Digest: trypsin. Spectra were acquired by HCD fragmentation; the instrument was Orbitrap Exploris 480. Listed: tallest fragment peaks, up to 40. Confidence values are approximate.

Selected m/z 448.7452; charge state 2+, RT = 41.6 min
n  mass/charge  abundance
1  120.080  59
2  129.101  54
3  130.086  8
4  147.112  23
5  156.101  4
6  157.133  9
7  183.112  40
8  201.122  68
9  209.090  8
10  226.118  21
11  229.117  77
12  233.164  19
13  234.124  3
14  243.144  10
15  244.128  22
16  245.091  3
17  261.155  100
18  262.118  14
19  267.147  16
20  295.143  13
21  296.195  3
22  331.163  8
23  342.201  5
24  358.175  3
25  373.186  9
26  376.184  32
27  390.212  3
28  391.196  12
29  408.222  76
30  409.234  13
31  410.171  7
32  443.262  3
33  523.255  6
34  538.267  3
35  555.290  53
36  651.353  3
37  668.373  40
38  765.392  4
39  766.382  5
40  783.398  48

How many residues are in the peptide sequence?
Residue count: 7.

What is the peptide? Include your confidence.
LDLFFNK (prob. 0.99)

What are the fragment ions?
y2 at 261.155, b2 at 229.117, y3 at 408.222, a2 at 201.122, imm F at 120.080, y1-H2O at 129.101, y4 at 555.290, y6 at 783.398, y5 at 668.373, internal DLF at 376.184, y1 at 147.112, y2-NH3 at 244.128, internal FF-CO at 267.147, internal FN at 262.118, internal FF at 295.143, y3-NH3 at 391.196, y2-H2O at 243.144, y1-NH3 at 130.086, internal DLFF at 523.255, b3 at 342.201, y6-H2O at 765.392, y4-NH3 at 538.267, y3-H2O at 390.212, internal FN-CO at 234.124, y5-NH3 at 651.353

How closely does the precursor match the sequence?
Error -5.0 ppm vs. calculated m/z 448.7475.

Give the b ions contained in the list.
b2 and b3.

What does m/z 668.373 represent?
The ion observed at m/z 668.373 is y5. It represents the last 5 residues (LFFNK), charge 1+.

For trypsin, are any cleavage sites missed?
Zero missed sites.